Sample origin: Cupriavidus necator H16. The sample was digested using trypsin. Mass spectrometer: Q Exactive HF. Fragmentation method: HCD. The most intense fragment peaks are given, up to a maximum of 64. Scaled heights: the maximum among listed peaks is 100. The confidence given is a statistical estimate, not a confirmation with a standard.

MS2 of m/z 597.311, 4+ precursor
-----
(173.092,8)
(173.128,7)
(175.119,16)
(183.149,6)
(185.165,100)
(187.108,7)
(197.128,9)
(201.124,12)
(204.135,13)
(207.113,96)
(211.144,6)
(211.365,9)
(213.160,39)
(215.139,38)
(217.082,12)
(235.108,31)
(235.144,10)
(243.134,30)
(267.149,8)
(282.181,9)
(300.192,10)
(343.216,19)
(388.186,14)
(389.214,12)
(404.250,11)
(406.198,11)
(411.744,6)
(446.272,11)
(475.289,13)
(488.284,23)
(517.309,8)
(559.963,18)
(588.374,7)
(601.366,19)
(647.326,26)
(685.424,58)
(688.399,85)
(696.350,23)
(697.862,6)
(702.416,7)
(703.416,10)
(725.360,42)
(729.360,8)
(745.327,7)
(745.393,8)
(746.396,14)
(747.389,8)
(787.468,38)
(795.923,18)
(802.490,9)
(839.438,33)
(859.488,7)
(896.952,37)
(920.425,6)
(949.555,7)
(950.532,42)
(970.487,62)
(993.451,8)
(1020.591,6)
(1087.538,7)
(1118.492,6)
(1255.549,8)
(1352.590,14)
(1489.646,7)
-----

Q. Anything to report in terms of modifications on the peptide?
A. Nope.

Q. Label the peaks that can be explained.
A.
int(LS-CO)	173.13
int(PL-CO)	183.15
a2	185.17
y2-NH3	187.11
int(LS)	201.12
y2	204.14
int(SF-CO)	207.11
int(PL)	211.14
b2	213.16
int(SF)	235.11
b3-H2O	282.18
b3	300.19
y7++	343.22
y4	404.25
y8++	411.74
y5	475.29
y15+++	559.96
y6	588.37
y17+++	647.33
y7	685.42
y18+++	696.35
y19+++	725.36
y13++	747.39
y14++	795.92
y15++	839.44
y16++	896.95
y17++	970.49
y19++	1087.54

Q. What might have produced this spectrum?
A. VLSFFDSPWRAEEHPLASLGK, 99%

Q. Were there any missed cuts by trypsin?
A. 1, C-terminal to R10.

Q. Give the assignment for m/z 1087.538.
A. The identity of the m/z 1087.538 peak is y19++: the last 19 residues (SFFDSPWRAEEHPLASLGK), charge 2+.